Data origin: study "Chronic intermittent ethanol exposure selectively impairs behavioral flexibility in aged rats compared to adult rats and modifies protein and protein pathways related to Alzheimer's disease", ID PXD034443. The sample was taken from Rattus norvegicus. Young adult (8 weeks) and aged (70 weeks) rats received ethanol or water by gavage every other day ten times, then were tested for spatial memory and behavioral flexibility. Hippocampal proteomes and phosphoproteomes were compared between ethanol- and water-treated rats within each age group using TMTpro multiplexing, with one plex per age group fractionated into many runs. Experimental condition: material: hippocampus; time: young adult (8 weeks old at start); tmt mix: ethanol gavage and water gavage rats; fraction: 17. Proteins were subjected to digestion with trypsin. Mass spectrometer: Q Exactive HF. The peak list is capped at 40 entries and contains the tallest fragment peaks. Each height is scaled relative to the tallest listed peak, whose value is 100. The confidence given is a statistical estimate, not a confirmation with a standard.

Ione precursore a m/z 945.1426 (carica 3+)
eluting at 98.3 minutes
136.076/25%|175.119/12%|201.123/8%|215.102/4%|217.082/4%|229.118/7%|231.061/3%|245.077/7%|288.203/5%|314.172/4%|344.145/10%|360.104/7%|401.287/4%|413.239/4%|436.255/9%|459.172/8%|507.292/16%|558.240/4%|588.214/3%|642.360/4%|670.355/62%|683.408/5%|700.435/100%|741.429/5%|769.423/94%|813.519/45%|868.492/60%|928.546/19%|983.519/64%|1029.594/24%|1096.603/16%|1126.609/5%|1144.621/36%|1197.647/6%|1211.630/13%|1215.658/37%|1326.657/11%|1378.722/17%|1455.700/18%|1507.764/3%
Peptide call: [+304.2071]-MAYVVDLDDEYADTDIPTTLIR - 0.99
Modifications: a TMTpro tag on the N-terminus
Precursor error: -0.1 ppm
Matched intensity: 99%
Precursor neutral mass: 2832.406 Da
Interpreted peaks: 175.12 = y(1) | 288.20 = y(2) | 401.29 = y(3) | 700.44 = y(6) | 813.52 = y(7) | 928.55 = y(8) | 1029.59 = y(9) | 1144.62 = y(10) | 1215.66 = y(11) | 1378.72 = y(12) | 1507.76 = y(13) | 436.26 = b(1) | 507.29 = b(2) | 670.36 = b(3) | 769.42 = b(4) | 868.49 = b(5) | 983.52 = b(6) | 1096.60 = b(7) | 1211.63 = b(8) | 1326.66 = b(9) | 1455.70 = b(10) | 683.41 = y(6)-17 | 1126.61 = y(10)-18 | 1197.65 = y(11)-18 | 642.36 = a(3) | 741.43 = a(4) | 201.12 = internal DL-28 | 215.10 = internal VD | 217.08 = internal DT | 229.12 = internal DL | 231.06 = internal DD | 245.08 = internal DE | 314.17 = internal VVD | 344.15 = internal DLD | 360.10 = internal DDE | 413.24 = internal IPTT | 459.17 = internal DLDD | 136.08 = imm. Y